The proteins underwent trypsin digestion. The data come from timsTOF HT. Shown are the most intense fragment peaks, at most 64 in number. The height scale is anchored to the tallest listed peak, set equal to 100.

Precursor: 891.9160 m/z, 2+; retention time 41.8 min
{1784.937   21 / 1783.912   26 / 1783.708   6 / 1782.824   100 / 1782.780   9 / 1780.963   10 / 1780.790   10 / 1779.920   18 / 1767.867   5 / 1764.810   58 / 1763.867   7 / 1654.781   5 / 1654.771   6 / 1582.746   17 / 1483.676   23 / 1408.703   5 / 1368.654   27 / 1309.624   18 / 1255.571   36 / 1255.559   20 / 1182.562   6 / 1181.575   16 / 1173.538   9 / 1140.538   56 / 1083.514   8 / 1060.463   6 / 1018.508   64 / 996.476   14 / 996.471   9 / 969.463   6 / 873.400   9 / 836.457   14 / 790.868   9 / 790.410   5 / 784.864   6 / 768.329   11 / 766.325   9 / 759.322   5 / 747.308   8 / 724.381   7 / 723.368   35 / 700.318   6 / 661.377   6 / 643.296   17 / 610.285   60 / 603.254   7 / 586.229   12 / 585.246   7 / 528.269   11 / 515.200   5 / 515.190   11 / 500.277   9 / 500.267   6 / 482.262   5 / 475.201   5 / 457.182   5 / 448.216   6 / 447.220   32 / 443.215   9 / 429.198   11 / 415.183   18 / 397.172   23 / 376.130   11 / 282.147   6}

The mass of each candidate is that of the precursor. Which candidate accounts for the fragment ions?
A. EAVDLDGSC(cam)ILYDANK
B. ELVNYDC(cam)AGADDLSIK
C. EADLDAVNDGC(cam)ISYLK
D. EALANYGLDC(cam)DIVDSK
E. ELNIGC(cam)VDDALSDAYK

Select A (EAVDLDGSC(cam)ILYDANK). Matched b and y ions by option: 17 for A, 0 for B, 2 for C, 1 for D and 0 for E.

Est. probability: 99%
Fragment annotation: {"b3-H2O+": 282.147, "b4-H2O+": 397.172, "b4+": 415.183, "internal VDLD": 443.215, "y4+": 447.220, "b5+": 528.269, "y5+": 610.285, "b6+": 643.296, "b7+": 700.318, "y6+": 723.368, "y7+": 836.457, "y8+": 996.476, "b10+": 1060.463, "y9+": 1083.514, "y10+": 1140.538, "b11+": 1173.538, "y11+": 1255.559, "y12+": 1368.654, "y13+": 1483.676, "y14+": 1582.746, "prec+": 1782.824}
Likely also present: QSC(cam)VGAYPMEC(cam)LQIK (2+), giving b3+ 376.130, b4+ 475.201, b6+ 603.254, b7+ 766.325, y6+ 790.410, y8+ 1018.508, y9+ 1181.575, y11+ 1309.624, y12+ 1408.703